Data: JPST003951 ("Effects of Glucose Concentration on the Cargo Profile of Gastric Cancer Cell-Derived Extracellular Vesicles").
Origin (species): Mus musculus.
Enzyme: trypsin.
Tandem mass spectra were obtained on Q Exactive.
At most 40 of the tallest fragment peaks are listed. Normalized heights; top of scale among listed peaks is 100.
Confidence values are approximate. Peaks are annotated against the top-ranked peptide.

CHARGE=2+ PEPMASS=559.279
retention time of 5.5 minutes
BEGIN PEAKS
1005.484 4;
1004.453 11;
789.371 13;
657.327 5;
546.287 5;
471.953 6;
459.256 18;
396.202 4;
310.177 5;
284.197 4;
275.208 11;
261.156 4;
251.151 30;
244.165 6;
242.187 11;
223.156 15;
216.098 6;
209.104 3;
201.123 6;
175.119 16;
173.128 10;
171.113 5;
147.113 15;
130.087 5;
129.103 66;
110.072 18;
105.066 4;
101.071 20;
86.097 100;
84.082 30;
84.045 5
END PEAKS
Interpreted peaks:
y1 +K 147.11
y2 +N 261.16
y4 +PT 459.26
y5 +S 546.29
y7 +DQ 789.37
b2 +IS 201.12
y1-H2O 129.10
y1-NH3 130.09
a2 173.13
internal SQ 216.10
Imm-Q-NH3 84.05
Imm-K-NH3 84.08
Imm-L/I 86.10
Imm-Q 101.07
Candidate: ISQDQSPTNK [high]
Chemical formula: C45H76N14O19
Calculated mass: 1116.5411 Da
Intensity explained: 66%
Bond coverage: 6 of 9
Taxon: Mus musculus
Neutral mass: 1116.543 Da
Stretches of unproven order: I1-S2, D4-Q5, P7-T8